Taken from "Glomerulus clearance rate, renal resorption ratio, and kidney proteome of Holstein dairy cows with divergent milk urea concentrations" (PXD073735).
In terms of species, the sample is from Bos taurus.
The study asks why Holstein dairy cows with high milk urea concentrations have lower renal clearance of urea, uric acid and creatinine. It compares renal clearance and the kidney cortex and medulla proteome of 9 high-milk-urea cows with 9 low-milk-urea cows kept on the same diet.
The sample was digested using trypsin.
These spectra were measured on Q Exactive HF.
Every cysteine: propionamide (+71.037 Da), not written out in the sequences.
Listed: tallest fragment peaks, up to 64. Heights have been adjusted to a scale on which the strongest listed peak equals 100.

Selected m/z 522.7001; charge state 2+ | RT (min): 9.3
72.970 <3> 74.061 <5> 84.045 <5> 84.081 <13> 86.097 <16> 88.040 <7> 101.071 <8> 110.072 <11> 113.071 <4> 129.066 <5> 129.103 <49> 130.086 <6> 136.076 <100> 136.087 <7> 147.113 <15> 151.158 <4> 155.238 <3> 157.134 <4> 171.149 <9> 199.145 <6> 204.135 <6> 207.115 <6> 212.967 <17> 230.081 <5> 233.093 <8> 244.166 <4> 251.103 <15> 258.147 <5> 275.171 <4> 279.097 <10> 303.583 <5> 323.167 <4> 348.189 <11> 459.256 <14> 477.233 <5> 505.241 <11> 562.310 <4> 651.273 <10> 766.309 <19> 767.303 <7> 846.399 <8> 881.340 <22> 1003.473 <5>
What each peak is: 84.05 -> Imm-E-H2O; 84.08 -> Imm-K-NH3; 88.04 -> Imm-D; 129.10 -> y1-H2O; 130.09 -> y1-NH3; 136.08 -> Imm-Y; 147.11 -> y1; 251.10 -> a2; 279.10 -> b2; 348.19 -> y4; 477.23 -> y5; 651.27 -> y6; 766.31 -> y7; 881.34 -> y8
Candidates:
#1 YDDCEGGSK, probability 0.99
Modified residues: only the fixed ones
Chemical formula: C41H61N11O19S
Theoretical neutral mass: 1043.3866 Da
Mass error: -0.9 ppm
Explained intensity: 59%
From protein: Cubilin (CUBN, F1MKV7)
Position in protein: 211-219
Protein's organism: Bos taurus